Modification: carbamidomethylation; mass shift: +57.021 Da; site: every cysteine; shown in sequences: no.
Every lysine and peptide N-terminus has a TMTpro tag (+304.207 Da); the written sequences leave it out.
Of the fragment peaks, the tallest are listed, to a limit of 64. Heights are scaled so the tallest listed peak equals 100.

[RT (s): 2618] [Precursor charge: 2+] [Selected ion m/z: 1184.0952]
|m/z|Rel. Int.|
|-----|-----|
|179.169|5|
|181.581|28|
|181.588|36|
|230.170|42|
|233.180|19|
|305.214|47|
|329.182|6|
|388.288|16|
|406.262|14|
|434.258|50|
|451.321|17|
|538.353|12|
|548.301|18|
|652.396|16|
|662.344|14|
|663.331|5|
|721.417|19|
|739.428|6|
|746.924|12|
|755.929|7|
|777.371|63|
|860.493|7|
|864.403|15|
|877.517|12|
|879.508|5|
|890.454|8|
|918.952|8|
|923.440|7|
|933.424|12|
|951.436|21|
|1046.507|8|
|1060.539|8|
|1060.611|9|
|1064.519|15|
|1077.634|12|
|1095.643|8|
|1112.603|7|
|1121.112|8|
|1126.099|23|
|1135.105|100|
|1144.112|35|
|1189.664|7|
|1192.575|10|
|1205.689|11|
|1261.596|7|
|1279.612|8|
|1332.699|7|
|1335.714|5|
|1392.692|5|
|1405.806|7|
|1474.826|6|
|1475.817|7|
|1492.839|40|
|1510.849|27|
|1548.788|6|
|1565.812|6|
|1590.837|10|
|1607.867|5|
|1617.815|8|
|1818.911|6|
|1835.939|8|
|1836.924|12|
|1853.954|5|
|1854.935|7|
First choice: ENNDSSIQSIRS[Phospho]NSK
Confidence in the match: 0.99
Not ruled out: none in contention
Mods: phosphorylation on S12
Intensity explained: 60%
Bond coverage: 14 of 14
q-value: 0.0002
Source protein: Coronin (PF3D7_1251200, Q8I4S2)
Order not shown by the fragments: none
Annotation:
ion	m/z
y1	451.321
y2	538.353
y3	652.396
b1	434.258
b2	548.301
b3	662.344
b4	777.371
b5	864.403
b6	951.436
b7	1064.519
b8	1192.575
b9	1279.612
b10	1392.692
b11	1548.788
y4-H3PO4	721.417
y5-H3PO4	877.517
y7-H3PO4	1077.634
y8-H3PO4	1205.689
y10-H3PO4	1405.806
y11-H3PO4	1492.839
y11-H3PO4 2+	746.924
y12-H3PO4	1607.867
b6-H2O	933.424
b7-H2O	1046.507
b9-H2O	1261.596
b12-H3PO4	1617.815
a1	406.262
a6	923.440
precursor-H3PO4 2+	1135.105
SIQ internal	329.182
tag ion	305.214

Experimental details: Sampled organism(s): Plasmodium falciparum 3D7. The sample: strain: 3D7; material: schizonts; treatment: compound 2 for 2 h then washout for 15 min; extract: phosphopeptides (SMOAC TiO2 and Fe-NTA), high pH reversed-phase fraction; tmt mix: PKG-GFP control, pkg T695A and pkg T695E lines (rapamycin treated), 3 biological x 2 technical replicates; fraction: 4. The peptides result from digestion with trypsin. Precursors were fragmented using HCD; instrument: Orbitrap Eclipse.